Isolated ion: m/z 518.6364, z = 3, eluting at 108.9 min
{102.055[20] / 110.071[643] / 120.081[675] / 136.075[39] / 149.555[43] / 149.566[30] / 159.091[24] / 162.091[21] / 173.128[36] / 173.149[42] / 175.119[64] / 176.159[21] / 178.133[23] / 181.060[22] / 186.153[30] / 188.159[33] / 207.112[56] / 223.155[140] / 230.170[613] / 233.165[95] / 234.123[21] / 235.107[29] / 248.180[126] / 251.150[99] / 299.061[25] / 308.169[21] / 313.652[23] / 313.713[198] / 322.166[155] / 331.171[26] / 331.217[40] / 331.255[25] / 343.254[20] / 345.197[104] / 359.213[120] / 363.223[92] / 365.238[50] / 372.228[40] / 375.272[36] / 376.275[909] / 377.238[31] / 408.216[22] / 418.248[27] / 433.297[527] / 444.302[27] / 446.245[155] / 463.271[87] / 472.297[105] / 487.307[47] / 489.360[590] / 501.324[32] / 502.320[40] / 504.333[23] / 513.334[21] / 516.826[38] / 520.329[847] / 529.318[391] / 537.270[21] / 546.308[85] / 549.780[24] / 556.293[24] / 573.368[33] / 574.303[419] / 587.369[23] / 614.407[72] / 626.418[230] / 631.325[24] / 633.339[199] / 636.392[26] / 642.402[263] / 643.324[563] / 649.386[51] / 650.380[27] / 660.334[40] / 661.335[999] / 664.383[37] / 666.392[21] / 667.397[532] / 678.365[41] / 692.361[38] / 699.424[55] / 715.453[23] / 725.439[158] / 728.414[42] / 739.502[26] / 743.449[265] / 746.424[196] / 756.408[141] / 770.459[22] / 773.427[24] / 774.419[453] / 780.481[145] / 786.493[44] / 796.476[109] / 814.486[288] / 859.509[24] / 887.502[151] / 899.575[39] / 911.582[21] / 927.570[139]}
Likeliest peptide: [TMT6plex]-DTQSIIFSGK[TMT6plex]
Est. probability: 0.50
Lower-ranked matches: [TMT6plex]-DTQSILFSGK[TMT6plex], 0.50
The sequence fits with Ile and with Leu.
Measured neutral mass: 1552.887 Da
Peak labels, assuming the first: 661.335 (b4), 376.275 (y1), 520.329 (y3), 120.081 (imm F), 230.170 (whole tag), 643.324 (b4-H2O), 667.397 (y4), 433.297 (y2), 774.419 (b5), 574.303 (b3), 633.339 (a4), 746.424 (a5), 446.245 (b2), 887.502 (b6), 780.481 (y5), 756.408 (b5-H2O), 345.197 (b1), 546.308 (a3), 207.112 (int FS-CO), 649.386 (y4-H2O), 502.320 (y3-H2O), 235.107 (int FS), 418.248 (a2), 556.293 (b3-H2O), 859.509 (a6)
Likely interfering peptide: [TMT6plex]-ELGITALHIK[TMT6plex] (3+), giving 472.297 (b2), 489.360 (y2), 529.318 (b3), 626.418 (y3), 642.402 (b4), 739.502 (y4), 743.449 (b5), 814.486 (b6), 911.582 (y6), 927.570 (b7)

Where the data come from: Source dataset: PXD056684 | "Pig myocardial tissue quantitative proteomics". Organism of origin: Sus scrofa domesticus. Sample conditions: strain: Large White; material: myocardial tissue. Digested with trypsin. The spectra come from Orbitrap Fusion, and fragmentation was by HCD.